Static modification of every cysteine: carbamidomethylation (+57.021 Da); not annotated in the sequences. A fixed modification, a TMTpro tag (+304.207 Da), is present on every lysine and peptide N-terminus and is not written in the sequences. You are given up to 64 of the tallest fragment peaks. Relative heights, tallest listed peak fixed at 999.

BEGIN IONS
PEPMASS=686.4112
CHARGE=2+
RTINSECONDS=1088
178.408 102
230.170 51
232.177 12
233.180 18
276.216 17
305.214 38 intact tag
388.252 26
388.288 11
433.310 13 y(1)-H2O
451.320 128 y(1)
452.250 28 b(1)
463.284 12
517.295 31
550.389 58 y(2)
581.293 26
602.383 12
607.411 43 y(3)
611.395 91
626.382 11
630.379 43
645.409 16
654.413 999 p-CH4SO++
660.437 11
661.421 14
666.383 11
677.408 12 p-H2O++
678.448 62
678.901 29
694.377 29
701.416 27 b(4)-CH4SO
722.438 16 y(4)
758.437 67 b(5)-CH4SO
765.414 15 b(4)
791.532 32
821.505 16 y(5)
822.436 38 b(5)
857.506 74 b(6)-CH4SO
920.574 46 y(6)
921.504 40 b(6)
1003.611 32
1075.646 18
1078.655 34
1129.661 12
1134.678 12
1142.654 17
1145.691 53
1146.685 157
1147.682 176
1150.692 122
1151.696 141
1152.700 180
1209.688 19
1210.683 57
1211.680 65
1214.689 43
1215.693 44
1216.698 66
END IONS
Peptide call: M(+15.99)VVDGVK
Certainty: probable, 90%
Alternative assignments: nothing close
Modified residues: oxidation on M1 | Calculated mass: 1370.8089 Da | Error: -0.7 ppm | Share of listed intensity explained: 46% | Bond coverage: 6 of 6 | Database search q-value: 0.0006 | Organism: Homo sapiens | Residues the ladder does not order: none

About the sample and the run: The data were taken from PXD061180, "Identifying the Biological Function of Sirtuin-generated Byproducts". Source organism: Homo sapiens. Recorded for this sample: strain: HCT116; material: cell lysate; extract: soluble fraction after 48-58 °C heat gradient; multiplexed treatments: water control, O-acetyl-ADP-ribose, ADP-ribose, nicotinamide, NAD, AMP (1 mM each). Digest: trypsin. Fragmentation by HCD; spectra measured on Orbitrap Fusion Lumos.